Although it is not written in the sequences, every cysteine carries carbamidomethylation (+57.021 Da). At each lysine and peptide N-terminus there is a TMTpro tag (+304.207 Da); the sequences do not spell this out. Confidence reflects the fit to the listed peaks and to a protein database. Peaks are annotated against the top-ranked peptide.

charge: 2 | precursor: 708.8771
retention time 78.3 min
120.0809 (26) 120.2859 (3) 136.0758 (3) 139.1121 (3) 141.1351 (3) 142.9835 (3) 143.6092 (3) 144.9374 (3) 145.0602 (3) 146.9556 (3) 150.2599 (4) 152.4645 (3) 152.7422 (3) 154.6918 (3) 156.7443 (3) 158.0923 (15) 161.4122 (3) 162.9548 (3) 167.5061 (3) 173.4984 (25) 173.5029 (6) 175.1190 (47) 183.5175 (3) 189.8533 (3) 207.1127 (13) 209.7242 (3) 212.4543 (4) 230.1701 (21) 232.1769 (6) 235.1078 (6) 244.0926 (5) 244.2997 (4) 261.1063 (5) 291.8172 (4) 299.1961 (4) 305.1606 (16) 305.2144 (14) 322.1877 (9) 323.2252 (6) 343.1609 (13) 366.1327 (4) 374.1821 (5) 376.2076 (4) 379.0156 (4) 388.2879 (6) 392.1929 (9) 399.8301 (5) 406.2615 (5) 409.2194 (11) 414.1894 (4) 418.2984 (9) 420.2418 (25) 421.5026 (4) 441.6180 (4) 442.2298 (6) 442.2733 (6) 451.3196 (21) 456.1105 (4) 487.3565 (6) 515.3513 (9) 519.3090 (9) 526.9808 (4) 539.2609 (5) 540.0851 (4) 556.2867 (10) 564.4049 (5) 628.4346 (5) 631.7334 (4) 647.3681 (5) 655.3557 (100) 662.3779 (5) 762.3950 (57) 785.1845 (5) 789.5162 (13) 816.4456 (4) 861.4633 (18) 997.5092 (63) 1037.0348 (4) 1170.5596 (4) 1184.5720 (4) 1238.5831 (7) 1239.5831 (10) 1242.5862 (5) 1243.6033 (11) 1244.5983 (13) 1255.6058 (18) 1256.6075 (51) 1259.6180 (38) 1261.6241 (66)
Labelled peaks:
y1	175.1190
y2	322.1877
y3	409.2194
y4	556.2867
y5	655.3557
y8	997.5092
b1	420.2418
b2	519.3090
b3	647.3681
b4	762.3950
b5	861.4633
y1-NH3	158.0923
y2-NH3	305.1606
y3-NH3	392.1929
y4-NH3	539.2609
FS-CO internal	207.1127
FS internal	235.1078
QD internal	244.0926
VQD internal	343.1609
VQDV internal	442.2298
immonium F	120.0809
intact tag	305.2144
Possible identities:
#1 DVQDVFSFR (very high)
Elemental formula: C58[13C]7H98N14[15N]2O19 | Precursor mass error: +1.9 ppm | Intensity explained: 48% | Cleavages seen: 8 of 8 | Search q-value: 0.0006 | Protein: Signal transducer and activator of transcription (Stat2, Q5XI26) | Position in protein: 168-176 | Species: Rattus norvegicus

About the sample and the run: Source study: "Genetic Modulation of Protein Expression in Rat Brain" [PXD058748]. Organism of origin: Rattus norvegicus. Brain proteomes of two parental rat strains and 29 HXB/BXH recombinant inbred strains were profiled by TMT-based proteomics to map genetic regulation of protein expression. Runs are fractions of pooled TMT-labelled samples, so individual strains are mixed within each run. Sample conditions: material: whole brain. Proteolysis: trypsin. Run on Orbitrap Fusion, fragmented with HCD.